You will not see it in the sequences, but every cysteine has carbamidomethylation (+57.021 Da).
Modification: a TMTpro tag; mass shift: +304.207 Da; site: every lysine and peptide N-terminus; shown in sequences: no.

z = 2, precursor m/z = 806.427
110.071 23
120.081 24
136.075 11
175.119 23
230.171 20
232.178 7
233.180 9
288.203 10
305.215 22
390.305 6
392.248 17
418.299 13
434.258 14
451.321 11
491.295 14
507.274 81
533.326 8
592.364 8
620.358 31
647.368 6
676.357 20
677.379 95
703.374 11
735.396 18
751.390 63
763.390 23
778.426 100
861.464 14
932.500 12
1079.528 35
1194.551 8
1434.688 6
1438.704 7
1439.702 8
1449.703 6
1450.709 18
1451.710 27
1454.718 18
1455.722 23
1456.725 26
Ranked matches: {"IDNVDAFMNIR": "secure"}
PTMs: only the fixed ones
Elemental formula: C64[13C]7H115N17[15N]2O21S
Matched intensity: 27%
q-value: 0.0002
Neutral mass: 1610.839 Da
Ions assigned:
y6: 751.39
y9: 1079.53
imm. F: 120.08
y1: 175.12
intact tag: 305.22
b5: 861.46
b1: 418.30
b6: 932.50
y2: 288.20
y10: 1194.55
b2: 533.33
a1: 390.31
b3: 647.37

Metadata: Origin (species): Homo sapiens. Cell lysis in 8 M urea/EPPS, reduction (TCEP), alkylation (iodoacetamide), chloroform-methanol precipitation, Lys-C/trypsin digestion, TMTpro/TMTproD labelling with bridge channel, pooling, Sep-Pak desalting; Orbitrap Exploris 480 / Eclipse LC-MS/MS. Sample details: material: cells. The proteins were cleaved with trypsin. MS2 fragmentation method: HCD.